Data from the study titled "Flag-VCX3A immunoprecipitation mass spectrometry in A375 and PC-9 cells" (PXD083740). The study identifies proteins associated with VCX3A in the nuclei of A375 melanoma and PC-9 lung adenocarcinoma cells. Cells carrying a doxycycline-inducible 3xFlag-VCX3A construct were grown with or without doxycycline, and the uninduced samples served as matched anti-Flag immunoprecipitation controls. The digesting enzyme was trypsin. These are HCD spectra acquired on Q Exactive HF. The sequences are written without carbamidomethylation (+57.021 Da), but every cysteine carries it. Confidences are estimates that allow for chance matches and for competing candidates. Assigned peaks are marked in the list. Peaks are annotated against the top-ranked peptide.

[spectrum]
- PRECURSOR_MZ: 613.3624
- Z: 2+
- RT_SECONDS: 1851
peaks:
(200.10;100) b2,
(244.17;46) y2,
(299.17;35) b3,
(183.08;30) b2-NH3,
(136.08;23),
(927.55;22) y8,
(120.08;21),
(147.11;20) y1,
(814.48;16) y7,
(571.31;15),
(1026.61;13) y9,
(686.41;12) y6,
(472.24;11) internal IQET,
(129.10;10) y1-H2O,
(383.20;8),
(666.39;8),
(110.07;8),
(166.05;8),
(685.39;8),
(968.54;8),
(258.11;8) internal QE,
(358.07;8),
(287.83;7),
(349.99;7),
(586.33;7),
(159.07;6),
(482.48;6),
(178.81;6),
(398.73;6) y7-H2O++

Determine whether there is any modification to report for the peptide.
No modification to report.

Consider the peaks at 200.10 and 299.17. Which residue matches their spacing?
A residue mass of 99.07, that of valine (V), matches the observed gap of 99.07.

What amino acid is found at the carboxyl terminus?
K, that is, lysine.

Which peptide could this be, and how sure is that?
AQVIQETIVPK
Probability correct: 0.99

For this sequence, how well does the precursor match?
The expected m/z is 613.3612, making the error +2.0 ppm.

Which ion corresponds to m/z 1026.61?
Ion: y9. m/z: 1026.61. Corresponds to the last 9 residues (VIQETIVPK), charge 1+.

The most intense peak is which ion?
m/z 200.10 is assigned as b2, that is, the first 2 residues (AQ), charge 1+.